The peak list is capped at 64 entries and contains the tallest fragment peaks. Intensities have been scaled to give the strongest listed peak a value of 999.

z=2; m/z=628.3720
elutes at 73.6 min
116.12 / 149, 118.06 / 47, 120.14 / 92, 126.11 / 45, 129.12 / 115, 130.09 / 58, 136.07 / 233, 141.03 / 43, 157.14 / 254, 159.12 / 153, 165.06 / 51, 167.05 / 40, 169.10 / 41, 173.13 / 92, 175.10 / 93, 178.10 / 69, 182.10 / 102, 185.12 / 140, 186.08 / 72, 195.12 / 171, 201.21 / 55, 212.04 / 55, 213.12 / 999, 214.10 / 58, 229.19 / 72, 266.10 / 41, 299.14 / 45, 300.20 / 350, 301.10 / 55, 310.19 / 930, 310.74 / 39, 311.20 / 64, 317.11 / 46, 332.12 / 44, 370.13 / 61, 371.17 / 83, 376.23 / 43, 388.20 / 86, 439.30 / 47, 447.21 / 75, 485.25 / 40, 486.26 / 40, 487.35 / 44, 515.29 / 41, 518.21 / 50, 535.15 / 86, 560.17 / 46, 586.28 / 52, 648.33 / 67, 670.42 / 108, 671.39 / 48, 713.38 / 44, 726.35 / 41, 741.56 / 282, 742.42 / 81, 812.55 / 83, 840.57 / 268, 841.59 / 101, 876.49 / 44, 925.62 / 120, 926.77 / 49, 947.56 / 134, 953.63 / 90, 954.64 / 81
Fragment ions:
* 118.06 = y(1)
* 129.12 = a(1)
* 157.14 = y(2)-H2O
* 175.10 = y(2)
* 370.13 = b(3)-NH3
* 486.26 = b(4)
* 515.29 = y(6)
* 670.42 = b(6)
* 671.39 = b(6) iso1
* 741.56 = b(7)
* 742.42 = b(7) iso1
* 812.55 = a(8)
* 840.57 = b(8)
* 841.59 = b(8) iso1
* 925.62 = a(9)
* 953.63 = b(9)
Candidates, best first:
#1 RTEVLAAVIAGGV (confidence 0.85)
Elemental formula: C55H98N16O17 | Observed mass: 1254.729 Da | Specificity: one end was not made by the enzyme | Stretches of unproven order: R1-V4, L5-A6, A10-G11

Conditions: Peptides were generated by digestion with trypsin. Fragmentation | HCD. MS2 resolution: low (0.5 m/z tolerance).